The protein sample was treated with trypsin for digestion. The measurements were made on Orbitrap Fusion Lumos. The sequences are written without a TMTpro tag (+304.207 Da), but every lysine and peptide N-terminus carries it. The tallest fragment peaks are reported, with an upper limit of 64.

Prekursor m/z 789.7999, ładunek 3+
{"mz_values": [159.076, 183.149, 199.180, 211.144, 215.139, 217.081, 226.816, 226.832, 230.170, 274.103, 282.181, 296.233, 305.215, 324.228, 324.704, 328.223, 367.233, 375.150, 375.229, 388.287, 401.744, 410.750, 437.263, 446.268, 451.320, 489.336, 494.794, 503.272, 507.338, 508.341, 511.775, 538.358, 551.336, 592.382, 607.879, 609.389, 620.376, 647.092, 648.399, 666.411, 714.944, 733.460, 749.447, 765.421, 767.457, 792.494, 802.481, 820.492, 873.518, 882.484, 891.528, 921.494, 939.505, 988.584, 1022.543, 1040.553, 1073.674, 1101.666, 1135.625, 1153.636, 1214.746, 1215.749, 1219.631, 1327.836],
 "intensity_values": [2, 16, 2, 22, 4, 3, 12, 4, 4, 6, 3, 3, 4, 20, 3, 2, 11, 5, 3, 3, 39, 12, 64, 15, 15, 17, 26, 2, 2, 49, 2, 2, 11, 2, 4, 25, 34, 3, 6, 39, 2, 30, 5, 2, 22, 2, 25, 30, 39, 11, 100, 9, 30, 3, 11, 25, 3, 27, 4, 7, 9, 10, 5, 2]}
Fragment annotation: 451.320 -> y1 +K, 508.341 -> y2 +G, 609.389 -> y3 +T, 666.411 -> y4 +G, 767.457 -> y5 +T, 882.484 -> y6 +D, 939.505 -> y7 +G, 1040.553 -> y8 +T, 1153.636 -> y9 +I, 489.336 -> b2 +LA, 620.376 -> b3 +M, 733.460 -> b4 +L, 820.492 -> b5 +S, 891.528 -> b6 +A, 988.584 -> b7 +P, 1101.666 -> b8 +L, 1214.746 -> b9 +L, 1327.836 -> b10 +I, 648.399 -> y4-H2O, 324.704 -> y4-H2O++, 749.447 -> y5-H2O, 375.229 -> y5-H2O++, 921.494 -> y7-H2O, 1022.543 -> y8-H2O, 511.775 -> y8-H2O++, 1135.625 -> y9-H2O, 802.481 -> b5-H2O, 873.518 -> b6-H2O, 592.382 -> a3, 792.494 -> a5, 1073.674 -> a8, 159.076 -> SA internal, 183.149 -> PL-CO internal, 211.144 -> PL internal, 215.139 -> IT internal, 217.081 -> DT internal, 274.103 -> TGD internal, 282.181 -> APL internal, 324.228 -> PLL internal, 328.223 -> LIT internal, 375.150 -> TGDT internal, 538.358 -> PLLIT internal, 305.215 -> tag ion, 1215.749 -> b9 iso1
Hits:
1) LAMLSAPLLITGDTGTGK, probability 99%
Modifications: only the fixed ones
Formula: C93[13C]14H185N21[15N]4O31S
Error: +1.6 ppm
Backbone bonds with an ion: 16 of 17
Measured neutral mass: 2366.378 Da